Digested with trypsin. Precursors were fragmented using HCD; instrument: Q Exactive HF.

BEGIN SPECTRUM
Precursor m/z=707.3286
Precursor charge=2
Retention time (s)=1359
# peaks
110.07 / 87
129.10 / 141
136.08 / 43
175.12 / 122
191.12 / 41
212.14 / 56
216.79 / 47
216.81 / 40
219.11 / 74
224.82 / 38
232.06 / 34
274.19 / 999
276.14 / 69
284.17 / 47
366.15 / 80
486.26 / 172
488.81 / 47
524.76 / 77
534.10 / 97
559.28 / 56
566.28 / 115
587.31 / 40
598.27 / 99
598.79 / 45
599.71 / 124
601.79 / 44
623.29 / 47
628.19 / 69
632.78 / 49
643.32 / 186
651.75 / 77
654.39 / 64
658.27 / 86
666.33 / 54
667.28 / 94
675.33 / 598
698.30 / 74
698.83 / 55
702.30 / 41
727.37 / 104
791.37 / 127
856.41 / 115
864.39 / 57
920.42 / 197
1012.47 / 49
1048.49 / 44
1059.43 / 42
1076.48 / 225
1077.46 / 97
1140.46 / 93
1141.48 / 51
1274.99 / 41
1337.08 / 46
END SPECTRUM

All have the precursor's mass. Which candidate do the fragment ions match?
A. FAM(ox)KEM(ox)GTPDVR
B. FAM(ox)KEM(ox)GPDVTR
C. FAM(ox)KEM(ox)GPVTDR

FAM(ox)KEM(ox)GTPDVR, choice A. A count of matched b and y ions gives 13 for A, 10 for B and 10 for C.

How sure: 99%
What each peak is: 274.19 -> y2+, 675.33 -> p-CH4SO++, 920.42 -> y8+, 486.26 -> y4+, 791.37 -> y7+, 175.12 -> y1+, 566.28 -> y10-CH4SO++, 856.41 -> y8-CH4SO+, 727.37 -> y7-CH4SO+, 598.27 -> y10++, 1140.46 -> b10+, 366.15 -> b3+, 524.76 -> y9++, 219.11 -> b2+, 276.14 -> internal M(ox)K, 864.39 -> b8-CH4SO+, 559.28 -> b5-CH4SO+, 698.83 -> p-NH3++, 623.29 -> b5+, 1048.49 -> y9+, 191.12 -> a2+, 587.31 -> y5+